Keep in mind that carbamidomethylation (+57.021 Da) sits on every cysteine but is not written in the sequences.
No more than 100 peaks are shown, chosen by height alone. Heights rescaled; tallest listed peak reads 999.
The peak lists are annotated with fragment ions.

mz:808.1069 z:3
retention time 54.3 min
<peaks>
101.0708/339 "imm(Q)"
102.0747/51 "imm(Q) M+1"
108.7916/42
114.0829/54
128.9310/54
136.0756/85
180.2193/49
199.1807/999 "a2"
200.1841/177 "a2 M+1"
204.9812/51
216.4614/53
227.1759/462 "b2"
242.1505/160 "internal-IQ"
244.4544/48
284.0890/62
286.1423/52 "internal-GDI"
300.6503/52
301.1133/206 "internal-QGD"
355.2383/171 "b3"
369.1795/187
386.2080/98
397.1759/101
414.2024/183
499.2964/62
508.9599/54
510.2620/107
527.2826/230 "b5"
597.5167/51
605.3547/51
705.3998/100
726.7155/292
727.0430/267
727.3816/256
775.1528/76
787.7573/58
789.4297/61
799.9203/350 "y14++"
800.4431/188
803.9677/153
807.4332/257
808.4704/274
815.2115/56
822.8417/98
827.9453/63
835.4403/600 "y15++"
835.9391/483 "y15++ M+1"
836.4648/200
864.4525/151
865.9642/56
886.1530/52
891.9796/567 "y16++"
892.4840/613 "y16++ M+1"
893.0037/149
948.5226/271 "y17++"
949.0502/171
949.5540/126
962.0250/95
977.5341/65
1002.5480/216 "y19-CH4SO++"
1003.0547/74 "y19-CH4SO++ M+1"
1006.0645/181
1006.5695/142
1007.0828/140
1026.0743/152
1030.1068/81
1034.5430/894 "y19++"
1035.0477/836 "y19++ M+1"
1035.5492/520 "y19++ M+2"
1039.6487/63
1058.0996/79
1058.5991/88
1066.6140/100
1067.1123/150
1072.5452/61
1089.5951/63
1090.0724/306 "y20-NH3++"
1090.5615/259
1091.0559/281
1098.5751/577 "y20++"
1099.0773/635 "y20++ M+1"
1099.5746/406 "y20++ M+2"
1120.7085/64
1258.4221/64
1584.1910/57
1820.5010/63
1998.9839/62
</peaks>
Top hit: IIQGDIIASNGLLHILDRAM[+15.9949]DK (prob. 90%)
PTMs: oxidation on M20
Calculated monoisotopic mass: 2421.3050 Da
Mass error: -2.5 ppm
Intensity explained: 60%
Cleavages seen: 6 of 21
Order taken from the database: G4-D5, S9-K22

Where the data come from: The sample was obtained from Homo sapiens. Cleavage enzyme: trypsin. The peptide ions were fragmented by HCD.